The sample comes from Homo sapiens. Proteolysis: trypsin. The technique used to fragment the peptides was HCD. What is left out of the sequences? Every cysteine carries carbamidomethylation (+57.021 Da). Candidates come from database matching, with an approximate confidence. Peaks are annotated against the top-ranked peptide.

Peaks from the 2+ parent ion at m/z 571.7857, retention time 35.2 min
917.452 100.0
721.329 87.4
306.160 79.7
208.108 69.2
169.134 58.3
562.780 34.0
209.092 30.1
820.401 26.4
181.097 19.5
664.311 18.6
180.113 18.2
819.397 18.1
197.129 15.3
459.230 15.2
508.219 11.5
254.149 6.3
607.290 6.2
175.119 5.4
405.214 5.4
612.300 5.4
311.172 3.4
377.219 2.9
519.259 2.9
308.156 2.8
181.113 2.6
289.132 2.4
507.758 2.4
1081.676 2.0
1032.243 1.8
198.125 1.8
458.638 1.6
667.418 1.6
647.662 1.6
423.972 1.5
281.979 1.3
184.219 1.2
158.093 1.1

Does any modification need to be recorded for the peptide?
The answer is no.

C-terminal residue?
Arginine, i.e. R.

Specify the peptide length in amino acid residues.
It contains 11 residues.

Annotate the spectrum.
175.119 [y1 +R], 306.160 [y2 +M], 508.219 [y4 +SD], 607.290 [y5 +V], 664.311 [y6 +G], 721.329 [y7 +G], 820.401 [y8 +V], 917.452 [y9 +P], 459.230 [y9 2+], 507.758 [y10 2+ +P], 158.093 [y1-NH3], 289.132 [y2-NH3], 208.108 [b2-H2O], 209.092 [b2-NH3], 405.214 [b4-NH3], 519.259 [b6-NH3], 819.397 [b9-H2O], 198.125 [a2], 562.780 [precursor-H2O 2+], 169.134 [int(PV-CO)], 197.129 [int(PV)], 254.149 [int(PVG)], 311.172 [int(PVGG)]

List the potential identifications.
QPPVGGVSDMR (confident, 99%)

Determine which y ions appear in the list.
y1, y2, y4, y5, y6, y7, y8, y9 and y10.

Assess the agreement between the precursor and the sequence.
Taking 571.7848 as the calculated m/z, the error equals +1.6 ppm.